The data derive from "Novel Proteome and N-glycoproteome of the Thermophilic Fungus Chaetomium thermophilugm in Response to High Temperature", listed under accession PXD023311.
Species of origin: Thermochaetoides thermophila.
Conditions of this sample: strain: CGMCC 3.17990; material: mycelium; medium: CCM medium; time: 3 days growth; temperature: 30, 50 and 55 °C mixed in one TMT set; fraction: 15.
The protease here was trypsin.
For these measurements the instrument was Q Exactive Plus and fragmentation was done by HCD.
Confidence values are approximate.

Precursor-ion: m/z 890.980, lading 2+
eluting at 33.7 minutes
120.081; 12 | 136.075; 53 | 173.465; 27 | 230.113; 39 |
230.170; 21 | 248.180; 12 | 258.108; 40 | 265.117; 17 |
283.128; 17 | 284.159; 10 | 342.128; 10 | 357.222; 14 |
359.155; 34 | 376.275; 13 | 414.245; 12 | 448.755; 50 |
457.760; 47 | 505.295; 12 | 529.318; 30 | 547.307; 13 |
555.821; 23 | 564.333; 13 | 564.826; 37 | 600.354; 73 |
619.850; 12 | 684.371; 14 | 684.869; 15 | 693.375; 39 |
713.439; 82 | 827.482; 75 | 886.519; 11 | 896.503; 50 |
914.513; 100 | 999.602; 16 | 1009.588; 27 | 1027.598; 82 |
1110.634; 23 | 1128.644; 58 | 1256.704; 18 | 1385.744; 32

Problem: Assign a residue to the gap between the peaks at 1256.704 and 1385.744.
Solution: Subtraction gives 129.040, which matches the residue mass of glutamate (E) (129.043).

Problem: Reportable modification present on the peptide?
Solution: Yes. Modification list: a TMT 6/10/11-plex tag on the N-terminus.

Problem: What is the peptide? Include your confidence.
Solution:
1. [TMT6plex]-EGLALNSLTQELYT (high, 99%)

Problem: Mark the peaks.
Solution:
136.075 immonium Y
230.113 int TQ
230.170 cleaved tag
258.108 int QE
265.117 y2-H2O
283.128 y2
359.155 int TQE
529.318 b3
600.354 b4
713.439 b5
827.482 b6
886.519 a7
896.503 b7-H2O
914.513 b7
999.602 a8
1009.588 b8-H2O
1027.598 b8
1110.634 b9-H2O
1128.644 b9
1256.704 b10
1385.744 b11

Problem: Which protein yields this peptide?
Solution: Phospholipase (CTHT_0038480, G0S8L2, Chaetomium thermophilum), residues 849 to 862.

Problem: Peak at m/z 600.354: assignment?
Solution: The annotation at m/z 600.354 is b4, which stands for the first 4 residues (EGLA), charge 1+.

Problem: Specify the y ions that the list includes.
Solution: y2.

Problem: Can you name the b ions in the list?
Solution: b3, b4, b5, b6, b7, b8, b9, b10 and b11.